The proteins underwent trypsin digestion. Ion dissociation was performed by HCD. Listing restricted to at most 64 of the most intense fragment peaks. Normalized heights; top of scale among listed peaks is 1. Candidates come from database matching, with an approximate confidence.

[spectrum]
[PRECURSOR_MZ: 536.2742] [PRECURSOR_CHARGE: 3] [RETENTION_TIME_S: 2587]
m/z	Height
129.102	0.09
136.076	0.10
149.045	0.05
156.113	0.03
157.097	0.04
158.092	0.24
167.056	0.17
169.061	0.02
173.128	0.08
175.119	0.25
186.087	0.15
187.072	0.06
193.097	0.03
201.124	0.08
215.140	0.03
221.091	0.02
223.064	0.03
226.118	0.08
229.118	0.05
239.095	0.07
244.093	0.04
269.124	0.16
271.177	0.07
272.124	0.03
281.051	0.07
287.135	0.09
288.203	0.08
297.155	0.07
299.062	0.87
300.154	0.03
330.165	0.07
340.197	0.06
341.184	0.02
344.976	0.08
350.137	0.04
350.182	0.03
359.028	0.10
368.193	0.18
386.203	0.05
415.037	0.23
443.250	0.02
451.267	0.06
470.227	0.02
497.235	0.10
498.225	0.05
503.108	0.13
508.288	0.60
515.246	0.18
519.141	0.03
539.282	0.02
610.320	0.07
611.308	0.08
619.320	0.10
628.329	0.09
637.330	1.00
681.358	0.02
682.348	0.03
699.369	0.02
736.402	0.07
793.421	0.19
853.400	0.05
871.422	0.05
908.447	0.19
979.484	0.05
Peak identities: 129.10 is int GV-CO; 136.08 is Imm-Y; 157.10 is int GV; 158.09 is a2; 173.13 is int TV-CO; 175.12 is y1; 186.09 is b2; 187.07 is int AD; 193.10 is int GY-CO; 201.12 is int TV; 221.09 is int GY; 229.12 is int VE; 244.09 is int ADG; 269.12 is b3-H2O; 271.18 is y2-NH3; 272.12 is int DGV; 287.14 is b3; 288.20 is y2; 300.15 is int LAD; 330.17 is int TVE; 350.14 is int EGY; 368.19 is b4-H2O; 386.20 is b4; 443.25 is int TVEL; 451.27 is y3; 497.24 is b5-H2O; 508.29 is y4; 515.25 is b5; 610.32 is b6-H2O; 611.31 is y11²⁺; 619.32 is y5-H2O; 628.33 is b6; 637.33 is y5; 681.36 is b7-H2O; 699.37 is b7; 736.40 is y6; 793.42 is y7; 853.40 is b9-H2O; 871.42 is b9; 908.45 is y8; 979.48 is y9
Putative peptide: [Carbamidomethyl]-GATVELADGVEGYLR, probability 60%